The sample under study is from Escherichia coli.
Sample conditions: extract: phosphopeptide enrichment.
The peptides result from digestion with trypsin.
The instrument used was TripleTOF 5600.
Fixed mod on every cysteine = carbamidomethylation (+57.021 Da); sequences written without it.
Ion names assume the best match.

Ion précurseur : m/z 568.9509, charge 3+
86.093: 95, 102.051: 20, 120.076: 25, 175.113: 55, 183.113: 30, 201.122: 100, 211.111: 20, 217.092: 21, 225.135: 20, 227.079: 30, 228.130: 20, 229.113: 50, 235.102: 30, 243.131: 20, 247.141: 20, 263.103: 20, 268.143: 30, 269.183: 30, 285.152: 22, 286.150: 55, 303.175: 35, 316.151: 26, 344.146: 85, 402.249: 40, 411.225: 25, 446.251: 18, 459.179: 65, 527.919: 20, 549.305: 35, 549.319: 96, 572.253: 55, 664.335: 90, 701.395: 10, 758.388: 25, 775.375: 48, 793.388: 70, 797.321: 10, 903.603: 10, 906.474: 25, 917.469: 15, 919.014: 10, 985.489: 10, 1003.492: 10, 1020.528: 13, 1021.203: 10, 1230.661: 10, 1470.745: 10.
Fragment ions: 303.175 y2 +QR, 402.249 y3 +V, 549.319 y4 +F, 664.335 y5 +D, 793.388 y6 +E, 906.474 y7 +L, 1020.528 y8 +N, 344.146 b3 +IDD, 572.253 b5 +ID, 286.150 y2-NH3, 775.375 y6-H2O, 1003.492 y8-NH3, 211.111 b2-H2O, 201.122 a2, 316.151 a3, 263.103 internal DF
Assignment: IDDIDLNLEDFVQR 0.99
Mods: none
Precursor error: -3.4 ppm
Share of listed intensity explained: 50%
Bond coverage: 9 of 13
Source protein: Methionine--tRNA ligase (metG, Q8X7E7)
Residues: 368-381
Organism: Escherichia coli
Measured neutral mass: 1703.831 Da
Order not shown by the fragments: I1-D3, I4-D5, Q13-R14